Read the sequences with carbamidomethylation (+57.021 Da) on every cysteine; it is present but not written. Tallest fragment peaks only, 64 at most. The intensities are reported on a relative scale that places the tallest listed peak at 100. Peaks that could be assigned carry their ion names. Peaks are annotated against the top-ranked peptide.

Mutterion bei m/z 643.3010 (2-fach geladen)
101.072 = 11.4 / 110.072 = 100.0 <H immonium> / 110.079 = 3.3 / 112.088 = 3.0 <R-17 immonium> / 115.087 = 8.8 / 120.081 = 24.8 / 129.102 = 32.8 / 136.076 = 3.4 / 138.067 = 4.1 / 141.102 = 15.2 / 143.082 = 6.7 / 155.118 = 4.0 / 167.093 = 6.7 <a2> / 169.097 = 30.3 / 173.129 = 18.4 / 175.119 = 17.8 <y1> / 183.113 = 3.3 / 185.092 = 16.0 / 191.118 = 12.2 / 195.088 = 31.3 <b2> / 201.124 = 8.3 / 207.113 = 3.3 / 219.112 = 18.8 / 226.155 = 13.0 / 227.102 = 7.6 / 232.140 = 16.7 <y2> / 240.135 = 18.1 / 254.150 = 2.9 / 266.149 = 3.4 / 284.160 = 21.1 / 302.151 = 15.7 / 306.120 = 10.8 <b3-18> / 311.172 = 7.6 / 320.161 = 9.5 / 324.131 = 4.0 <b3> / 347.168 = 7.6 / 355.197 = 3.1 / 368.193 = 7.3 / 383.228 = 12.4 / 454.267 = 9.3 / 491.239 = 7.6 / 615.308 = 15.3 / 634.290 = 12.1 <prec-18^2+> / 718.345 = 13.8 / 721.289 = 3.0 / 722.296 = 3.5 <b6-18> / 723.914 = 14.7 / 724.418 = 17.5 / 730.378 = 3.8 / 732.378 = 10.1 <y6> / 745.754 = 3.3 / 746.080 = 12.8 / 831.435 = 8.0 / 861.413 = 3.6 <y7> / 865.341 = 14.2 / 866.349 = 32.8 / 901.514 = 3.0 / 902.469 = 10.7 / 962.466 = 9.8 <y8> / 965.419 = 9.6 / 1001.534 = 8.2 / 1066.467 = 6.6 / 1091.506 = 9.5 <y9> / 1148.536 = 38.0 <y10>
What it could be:
#1 HGETEWNSLGR [0.80]
#2 HGETEWSINGR [0.10]
More than one sequence is compatible with the scan.
Observed mass: 1284.587 Da
Probably mixed in: FATVGSDDQGMR, charge 2, m/z 642.29; its peaks: b2 219.112, b3 320.161, y4 491.239, y6 721.289, y8 865.341

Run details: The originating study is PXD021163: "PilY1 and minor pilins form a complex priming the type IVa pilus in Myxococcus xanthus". The analysed material came from Myxococcus xanthus DK 1622. Recorded for this sample: strain: DK1622 derivative. The enzyme used for digestion was trypsin. Measurements were performed with Q Exactive as the instrument.